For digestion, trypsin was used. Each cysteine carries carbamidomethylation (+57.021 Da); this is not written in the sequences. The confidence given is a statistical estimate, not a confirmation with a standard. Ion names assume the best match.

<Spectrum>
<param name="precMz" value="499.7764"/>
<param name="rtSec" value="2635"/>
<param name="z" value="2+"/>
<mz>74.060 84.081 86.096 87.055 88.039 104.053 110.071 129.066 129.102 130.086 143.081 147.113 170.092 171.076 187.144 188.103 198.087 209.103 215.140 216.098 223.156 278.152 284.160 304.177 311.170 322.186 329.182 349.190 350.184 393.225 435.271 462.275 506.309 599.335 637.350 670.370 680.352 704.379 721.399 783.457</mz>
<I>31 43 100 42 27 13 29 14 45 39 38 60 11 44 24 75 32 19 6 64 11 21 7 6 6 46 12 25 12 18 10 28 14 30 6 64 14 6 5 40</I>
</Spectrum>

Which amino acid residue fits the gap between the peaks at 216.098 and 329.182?
The two peaks differ by 113.084; this matches leucine or isoleucine (L/I), residue mass 113.084.

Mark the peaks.
86.096 -> imm L/I, 188.103 -> a2, 670.370 -> y6, 216.098 -> b2, 147.113 -> y1, 322.186 -> int(LAH), 129.102 -> y1-H2O, 84.081 -> imm K-NH3, 87.055 -> a1, 783.457 -> y7, 130.086 -> y1-NH3, 198.087 -> b2-H2O, 74.060 -> imm T, 599.335 -> y5, 110.071 -> imm H, 462.275 -> y4, 349.190 -> y3, 187.144 -> int(TL-CO), 278.152 -> y2, 209.103 -> int(AH), 393.225 -> int(AHIA), 104.053 -> imm M, 329.182 -> b3, 435.271 -> int(LAHI), 311.170 -> b3-H2O, 215.140 -> int(TL), 704.379 -> b7-NH3, 721.399 -> b7

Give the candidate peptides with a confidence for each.
NTLAHIAMK
Estimated confidence: 0.99

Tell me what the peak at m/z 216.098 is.
Ion b2 is the peak at m/z 216.098: the first 2 residues (NT), charge 1+.

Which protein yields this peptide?
Large ribosomal subunit protein uL10 (rplJ, P56036, Helicobacter pylori), residues 59 to 67.

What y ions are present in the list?
y1, y2, y3, y4, y5, y6 and y7.